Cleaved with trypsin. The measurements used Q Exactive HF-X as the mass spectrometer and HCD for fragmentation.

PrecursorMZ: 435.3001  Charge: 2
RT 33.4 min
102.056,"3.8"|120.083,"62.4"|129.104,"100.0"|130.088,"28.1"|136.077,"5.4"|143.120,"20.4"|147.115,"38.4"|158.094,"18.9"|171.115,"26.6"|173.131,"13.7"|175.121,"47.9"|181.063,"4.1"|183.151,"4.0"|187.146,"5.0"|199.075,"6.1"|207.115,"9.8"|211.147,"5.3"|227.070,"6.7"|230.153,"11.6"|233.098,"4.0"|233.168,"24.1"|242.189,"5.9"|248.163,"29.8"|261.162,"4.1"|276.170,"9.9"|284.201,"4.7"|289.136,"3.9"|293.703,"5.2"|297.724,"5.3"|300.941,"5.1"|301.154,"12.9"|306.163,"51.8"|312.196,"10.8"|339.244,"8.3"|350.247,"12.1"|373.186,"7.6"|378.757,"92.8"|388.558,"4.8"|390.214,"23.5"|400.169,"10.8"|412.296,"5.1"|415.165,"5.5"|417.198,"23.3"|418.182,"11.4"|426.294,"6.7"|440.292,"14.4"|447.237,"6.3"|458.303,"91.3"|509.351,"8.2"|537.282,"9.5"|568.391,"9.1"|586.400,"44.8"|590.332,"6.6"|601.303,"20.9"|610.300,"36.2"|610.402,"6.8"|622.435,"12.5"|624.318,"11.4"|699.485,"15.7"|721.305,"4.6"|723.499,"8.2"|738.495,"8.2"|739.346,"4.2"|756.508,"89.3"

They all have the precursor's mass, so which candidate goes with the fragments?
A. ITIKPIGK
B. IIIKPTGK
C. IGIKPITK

C (IGIKPITK). Match counts for b and y ions: 3 for A, 3 for B and 14 for C.

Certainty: 99%
Ions assigned:
129.104,y1-18
130.088,y1-17
143.120,a2
147.115,y1
171.115,b2
183.151,internal PI-28
211.147,internal PI
230.153,y2-18
242.189,internal IK
248.163,y2
284.201,b3
293.703,y5^2
312.196,internal PIT
339.244,internal IKP
350.247,y6^2
378.757,y7^2
412.296,b4
426.294,precursor-18^2
440.292,y4-18
458.303,y4
509.351,b5
568.391,y5-18
586.400,y5
622.435,b6
699.485,y6
738.495,y7-18
756.508,y7